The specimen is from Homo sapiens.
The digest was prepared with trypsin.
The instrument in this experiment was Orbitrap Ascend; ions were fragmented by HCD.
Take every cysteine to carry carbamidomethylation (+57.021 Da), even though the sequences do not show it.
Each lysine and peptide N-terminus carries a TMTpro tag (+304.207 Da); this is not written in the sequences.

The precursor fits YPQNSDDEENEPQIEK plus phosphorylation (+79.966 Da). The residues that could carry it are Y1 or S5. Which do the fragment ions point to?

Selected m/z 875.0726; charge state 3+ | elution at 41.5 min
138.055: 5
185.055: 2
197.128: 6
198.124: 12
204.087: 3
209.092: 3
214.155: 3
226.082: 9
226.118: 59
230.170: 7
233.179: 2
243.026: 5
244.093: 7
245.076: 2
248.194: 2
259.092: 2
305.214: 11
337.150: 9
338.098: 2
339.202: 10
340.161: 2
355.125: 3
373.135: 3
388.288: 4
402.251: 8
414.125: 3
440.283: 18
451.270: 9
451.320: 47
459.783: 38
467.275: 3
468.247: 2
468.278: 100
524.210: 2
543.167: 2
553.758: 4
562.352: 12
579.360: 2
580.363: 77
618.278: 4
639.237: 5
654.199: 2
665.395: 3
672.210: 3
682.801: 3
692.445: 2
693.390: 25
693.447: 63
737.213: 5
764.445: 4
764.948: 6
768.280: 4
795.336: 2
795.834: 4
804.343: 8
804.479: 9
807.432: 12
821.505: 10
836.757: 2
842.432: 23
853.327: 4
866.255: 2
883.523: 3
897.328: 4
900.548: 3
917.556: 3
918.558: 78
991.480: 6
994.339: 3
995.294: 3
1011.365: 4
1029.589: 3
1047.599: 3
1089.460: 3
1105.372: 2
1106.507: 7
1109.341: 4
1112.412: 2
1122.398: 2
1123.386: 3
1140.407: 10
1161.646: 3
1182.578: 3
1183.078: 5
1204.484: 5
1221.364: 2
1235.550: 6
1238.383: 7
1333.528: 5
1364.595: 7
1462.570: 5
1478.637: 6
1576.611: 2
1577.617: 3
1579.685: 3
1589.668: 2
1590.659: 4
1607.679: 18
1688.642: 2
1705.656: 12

The ion evidence from b1 at 468.278, b3 at 693.390 and b4 at 807.432 matches a modified S5 and not a modification on Y1. YPQNS(+79.97)DDEENEPQIEK, with S5 as the site.

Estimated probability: 99%
Identified fragments:
198.124: int. PQ-CO
226.082: int. EN-H2O
226.118: int. PQ
244.093: int. EN
245.076: int. DE
259.092: int. EE
305.214: tag ion
339.202: int. PQI
340.161: int. PQN
355.125: int. EEN-H2O
373.135: int. EEN
402.251: y4-H2O++
440.283: a1
451.270: y5-NH3++
451.320: y1
459.783: y5++
468.247: int. EPQI
468.278: b1
562.352: y2-H2O
580.363: y2
665.395: a3
693.390: b3
693.447: y3
737.213: int. PQNS(+79.97)DD
804.479: y4-NH3
807.432: b4
821.505: y4
900.548: y5-H2O
918.558: y5
991.480: b6-H3PO4
1029.589: y6-H2O
1047.599: y6
1089.460: b6
1106.507: b7-H3PO4
1161.646: y7
1204.484: b7
1235.550: b8-H3PO4
1333.528: b8
1364.595: b9-H3PO4
1462.570: b9
1478.637: b10-H3PO4
1576.611: b10
1577.617: b10 M+1
1607.679: b11-H3PO4
1688.642: b11-NH3
1705.656: b11